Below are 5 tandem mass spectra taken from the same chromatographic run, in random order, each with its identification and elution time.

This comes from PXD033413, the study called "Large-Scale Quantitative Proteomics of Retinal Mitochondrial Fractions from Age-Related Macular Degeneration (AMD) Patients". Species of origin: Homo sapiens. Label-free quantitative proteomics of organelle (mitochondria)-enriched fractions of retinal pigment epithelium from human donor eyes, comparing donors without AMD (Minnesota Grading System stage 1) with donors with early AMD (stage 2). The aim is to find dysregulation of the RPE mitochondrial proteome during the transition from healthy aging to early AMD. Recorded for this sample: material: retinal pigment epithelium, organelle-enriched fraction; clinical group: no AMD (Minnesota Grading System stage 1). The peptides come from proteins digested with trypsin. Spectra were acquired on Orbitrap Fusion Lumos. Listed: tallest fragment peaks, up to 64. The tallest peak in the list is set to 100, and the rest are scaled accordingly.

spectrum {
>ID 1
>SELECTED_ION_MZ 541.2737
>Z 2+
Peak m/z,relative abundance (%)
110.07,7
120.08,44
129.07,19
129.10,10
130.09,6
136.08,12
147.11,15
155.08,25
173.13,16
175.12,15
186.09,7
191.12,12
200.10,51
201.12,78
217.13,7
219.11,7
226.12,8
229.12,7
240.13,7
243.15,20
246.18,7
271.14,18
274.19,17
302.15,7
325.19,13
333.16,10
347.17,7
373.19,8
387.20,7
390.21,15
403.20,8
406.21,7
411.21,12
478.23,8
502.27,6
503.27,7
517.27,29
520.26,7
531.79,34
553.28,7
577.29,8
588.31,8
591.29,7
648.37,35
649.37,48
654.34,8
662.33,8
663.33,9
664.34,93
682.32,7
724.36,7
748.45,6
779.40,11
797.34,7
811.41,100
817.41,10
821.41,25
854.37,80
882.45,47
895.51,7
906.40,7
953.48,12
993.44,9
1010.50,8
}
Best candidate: AGAAFFNEVR [high, 99%]
Peak annotations: 120.08 (Imm-F), 129.07 (b2), 175.12 (y1), 200.10 (b3), 243.15 (a4), 271.14 (b4), 274.19 (y2), 347.17 (internal GAAF), 406.21 (y6 2+), 517.27 (y4), 664.34 (y5), 811.41 (y6), 882.45 (y7), 953.48 (y8), 1010.50 (y9)
Probably mixed in: FNPFVTSDR, charge 2, m/z 541.77; its peaks: 478.23 (y4), 577.29 (y5), 724.36 (y6), 821.41 (y7)
RT: 60.8 min

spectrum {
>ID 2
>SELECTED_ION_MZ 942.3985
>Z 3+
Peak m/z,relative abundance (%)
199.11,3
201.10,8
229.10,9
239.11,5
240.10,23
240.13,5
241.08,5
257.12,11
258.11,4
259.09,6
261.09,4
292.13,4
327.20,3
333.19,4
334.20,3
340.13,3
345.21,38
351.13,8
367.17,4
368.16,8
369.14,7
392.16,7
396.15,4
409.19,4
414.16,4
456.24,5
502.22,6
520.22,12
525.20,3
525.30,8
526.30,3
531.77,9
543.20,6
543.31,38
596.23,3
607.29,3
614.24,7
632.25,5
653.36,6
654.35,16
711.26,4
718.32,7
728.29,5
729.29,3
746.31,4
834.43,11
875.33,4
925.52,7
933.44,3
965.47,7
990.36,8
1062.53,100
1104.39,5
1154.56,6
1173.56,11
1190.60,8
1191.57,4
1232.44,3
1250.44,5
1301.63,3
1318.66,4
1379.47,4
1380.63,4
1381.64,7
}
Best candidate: GSGTEEANEDMEEQQQPMYQPTPTK [high, 99%]
Peak annotations: 199.11 (internal PT), 201.10 (internal PM-CO), 229.10 (internal PM), 240.10 (internal EQ-H2O), 241.08 (internal EE-H2O), 257.12 (internal QQ), 258.11 (internal EQ), 259.09 (internal EE), 261.09 (internal ME), 292.13 (internal YQ), 327.20 (y3-H2O), 345.21 (y3), 392.16 (internal PMY), 414.16 (b5-H2O), 520.22 (internal QPMY), 525.30 (y5-H2O), 531.77 (y9 2+), 543.20 (b6-H2O), 543.31 (y5), 614.24 (b7-H2O), 632.25 (b7), 653.36 (y6-H2O), 654.35 (y6-NH3), 718.32 (internal PMYQPT), 834.43 (y7), 875.33 (b9), 965.47 (y8), 990.36 (b10), 1062.53 (y9), 1104.39 (b11-NH3), 1173.56 (y10-NH3), 1190.60 (y10), 1232.44 (b12-H2O), 1250.44 (b12), 1379.47 (b13)
RT: 44.2 min

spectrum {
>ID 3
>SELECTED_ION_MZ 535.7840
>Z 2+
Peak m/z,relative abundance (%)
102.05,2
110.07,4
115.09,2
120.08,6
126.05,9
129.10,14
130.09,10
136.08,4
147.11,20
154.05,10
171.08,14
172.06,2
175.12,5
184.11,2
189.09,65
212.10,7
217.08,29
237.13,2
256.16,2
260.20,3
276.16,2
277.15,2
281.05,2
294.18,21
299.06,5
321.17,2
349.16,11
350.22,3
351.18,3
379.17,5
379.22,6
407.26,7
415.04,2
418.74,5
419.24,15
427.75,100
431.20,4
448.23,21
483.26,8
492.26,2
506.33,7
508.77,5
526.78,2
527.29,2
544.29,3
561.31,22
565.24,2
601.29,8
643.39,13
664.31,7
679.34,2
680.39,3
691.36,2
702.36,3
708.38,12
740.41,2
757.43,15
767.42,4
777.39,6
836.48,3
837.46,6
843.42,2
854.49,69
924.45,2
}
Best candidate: SEPNHVIFK [high, 99%]
Peak annotations: 102.05 (Imm-E), 110.07 (Imm-H), 120.08 (Imm-F), 129.10 (y1-H2O), 130.09 (y1-NH3), 147.11 (y1), 184.11 (internal PN-CO), 189.09 (a2), 212.10 (internal PN), 217.08 (b2), 237.13 (internal HV), 277.15 (y2-NH3), 294.18 (y2), 349.16 (internal PNH), 350.22 (internal HVI), 351.18 (internal NHV), 379.22 (y6 2+), 407.26 (y3), 419.24 (y7-NH3 2+), 427.75 (y7 2+), 448.23 (internal PNHV), 483.26 (y8-H2O 2+), 506.33 (y4), 526.78 (parent-H2O 2+), 527.29 (parent-H2O 2+ isotope), 561.31 (internal PNHVI), 565.24 (b5), 643.39 (y5), 664.31 (b6), 708.38 (internal PNHVIF), 740.41 (y6-NH3), 757.43 (y6), 777.39 (b7), 837.46 (y7-NH3), 854.49 (y7), 924.45 (b8)
RT: 28.8 min

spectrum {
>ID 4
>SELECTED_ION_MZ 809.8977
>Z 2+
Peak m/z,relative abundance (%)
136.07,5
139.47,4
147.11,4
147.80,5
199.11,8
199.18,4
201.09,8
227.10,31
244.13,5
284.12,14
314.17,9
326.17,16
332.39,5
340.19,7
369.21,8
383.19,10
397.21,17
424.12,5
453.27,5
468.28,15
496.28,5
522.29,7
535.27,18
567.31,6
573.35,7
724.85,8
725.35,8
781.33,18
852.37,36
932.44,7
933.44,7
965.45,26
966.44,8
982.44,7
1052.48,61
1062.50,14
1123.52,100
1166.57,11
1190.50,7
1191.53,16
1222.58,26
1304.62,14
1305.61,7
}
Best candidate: LGPEVASLAMDSLC[Carbamidomethyl]R [high, 99%]
Peak annotations: 199.11 (internal PE-CO), 227.10 (internal PE), 284.12 (internal GPE), 326.17 (internal PEV), 369.21 (a4), 383.19 (internal GPEV), 397.21 (b4), 468.28 (a5), 496.28 (b5), 535.27 (y4), 567.31 (b6), 724.85 (y13 2+), 725.35 (y13 2+ isotope), 781.33 (y6), 852.37 (y7), 965.45 (y8), 1052.48 (y9), 1123.52 (y10), 1222.58 (y11)
RT: 106.5 min

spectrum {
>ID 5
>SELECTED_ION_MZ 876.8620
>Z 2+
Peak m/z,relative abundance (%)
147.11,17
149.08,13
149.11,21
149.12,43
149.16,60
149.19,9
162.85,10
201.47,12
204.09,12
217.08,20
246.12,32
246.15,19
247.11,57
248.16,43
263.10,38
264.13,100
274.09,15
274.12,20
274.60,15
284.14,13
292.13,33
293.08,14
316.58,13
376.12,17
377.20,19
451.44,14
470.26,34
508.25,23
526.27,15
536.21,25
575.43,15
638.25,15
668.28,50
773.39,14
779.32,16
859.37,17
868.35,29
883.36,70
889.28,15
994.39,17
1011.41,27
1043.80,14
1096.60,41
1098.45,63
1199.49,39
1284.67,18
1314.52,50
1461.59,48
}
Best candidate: QYFDTSQSQC[Carbamidomethyl]METK [high, 99%]
Peak annotations: 147.11 (y1), 217.08 (internal DT), 248.16 (y2), 263.10 (internal FD), 264.13 (a2), 274.12 (b2-H2O), 292.13 (b2), 377.20 (y3), 508.25 (y4), 536.21 (b4-H2O), 638.25 (b5-NH3), 668.28 (y5), 779.32 (y6-NH3), 868.35 (parent-NH3 2+), 883.36 (y7), 994.39 (y8-NH3), 1011.41 (y8), 1098.45 (y9), 1199.49 (y10), 1314.52 (y11), 1461.59 (y12)
RT: 37.4 min